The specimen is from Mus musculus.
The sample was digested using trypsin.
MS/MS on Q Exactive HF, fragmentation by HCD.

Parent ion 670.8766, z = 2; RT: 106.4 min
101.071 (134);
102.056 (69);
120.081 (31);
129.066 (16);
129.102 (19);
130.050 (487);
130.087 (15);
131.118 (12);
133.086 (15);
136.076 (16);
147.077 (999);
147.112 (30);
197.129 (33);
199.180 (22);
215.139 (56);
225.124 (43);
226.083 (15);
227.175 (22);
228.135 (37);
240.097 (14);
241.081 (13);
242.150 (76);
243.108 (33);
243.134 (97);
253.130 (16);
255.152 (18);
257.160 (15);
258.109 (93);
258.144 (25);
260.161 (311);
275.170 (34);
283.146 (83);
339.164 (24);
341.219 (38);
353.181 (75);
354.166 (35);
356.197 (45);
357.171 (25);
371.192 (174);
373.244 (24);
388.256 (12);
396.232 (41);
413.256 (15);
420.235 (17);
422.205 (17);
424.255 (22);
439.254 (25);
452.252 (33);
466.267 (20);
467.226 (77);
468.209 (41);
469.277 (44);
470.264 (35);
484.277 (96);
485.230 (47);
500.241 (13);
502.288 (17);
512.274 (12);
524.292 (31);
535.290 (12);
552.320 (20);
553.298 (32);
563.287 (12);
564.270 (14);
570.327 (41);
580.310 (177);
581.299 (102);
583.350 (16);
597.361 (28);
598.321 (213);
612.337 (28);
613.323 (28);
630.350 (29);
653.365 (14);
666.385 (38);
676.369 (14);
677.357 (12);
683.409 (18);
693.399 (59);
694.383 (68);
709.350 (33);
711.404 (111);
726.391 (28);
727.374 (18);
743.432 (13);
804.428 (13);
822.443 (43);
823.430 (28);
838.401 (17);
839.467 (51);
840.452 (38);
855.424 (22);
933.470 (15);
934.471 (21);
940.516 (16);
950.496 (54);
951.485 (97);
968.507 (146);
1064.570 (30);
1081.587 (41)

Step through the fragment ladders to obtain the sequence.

The 2+ precursor ion, m/z 670.8766, has neutral mass 1339.739 Da.

Series: y; read from: C-terminus; start: water plus a proton (19.018):
y1 147.077: +128.059 = Q
y2 260.161: +113.084 = L/I
y3 373.244: +113.083 = L/I
y4 502.288: +129.044 = E
y5 630.350: +128.062 = Q
y6 743.432: +113.082 = L/I
Delta mass, final y ion to intact peptide (MH+): 597.31 = a gap, left open

b ladder from the N-terminus, baseline proton = 1.007:
b2 243.134: +242.127 = perhaps E + L/I, or K + N (order unknown)
b3 371.192: +128.058 = Q
b5 598.321: +227.129 = perhaps A + R, or L/I + N, or Q + V (order unknown)
b6 711.404: +113.083 = L/I
b7 839.467: +128.063 = Q
b8 968.507: +129.040 = E
b9 1081.587: +113.080 = L/I
MH+ - H2O - last b ion: 241.15 = perhaps L/I + Q (order unknown)

Result: <242.127>Q<227.129>LQELLQ, incomplete where a mass is shown. L is written for L/I.

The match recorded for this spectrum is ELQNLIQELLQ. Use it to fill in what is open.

Gap 242.127 -> EL (242.127)
Gap 227.129 -> NL (227.127)
Total: 1339.735 Da calculated, 1339.739 Da from the precursor.

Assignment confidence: confident, 99%
Assignments: {"y1 +Q": 147.077, "y2 +L": 260.161, "y3 +L": 373.244, "y4 +E": 502.288, "y5 +Q": 630.350, "y6 +I": 743.432, "b2 +EL": 243.134, "b3 +Q": 371.192, "b5 +NL": 598.321, "b6 +I": 711.404, "b7 +Q": 839.467, "b8 +E": 968.507, "b9 +L": 1081.587, "y1-H2O": 129.066, "y1-NH3": 130.050, "y2-H2O": 242.150, "y4-H2O": 484.277, "y5-H2O": 612.337, "y5-NH3": 613.323, "b2-H2O": 225.124, "b3-H2O": 353.181, "b3-NH3": 354.166, "b4-H2O": 467.226, "b4-NH3": 468.209, "b5-H2O": 580.310, "b5-NH3": 581.299, "b6-H2O": 693.399, "b6-NH3": 694.383, "b7-NH3": 822.443, "b8-H2O": 950.496, "b8-NH3": 951.485, "b9-NH3": 1064.570, "a1": 102.056, "a2": 215.139, "a5": 570.327, "a6": 683.409, "a8": 940.516, "internal-LI-CO": 199.180, "internal-LI": 227.175, "internal-NL": 228.135, "internal-QE-H2O": 240.097, "internal-QN": 243.108, "internal-QE": 258.109, "internal-NLI": 341.219, "internal-LQNL": 469.277, "imm(Q)": 101.071}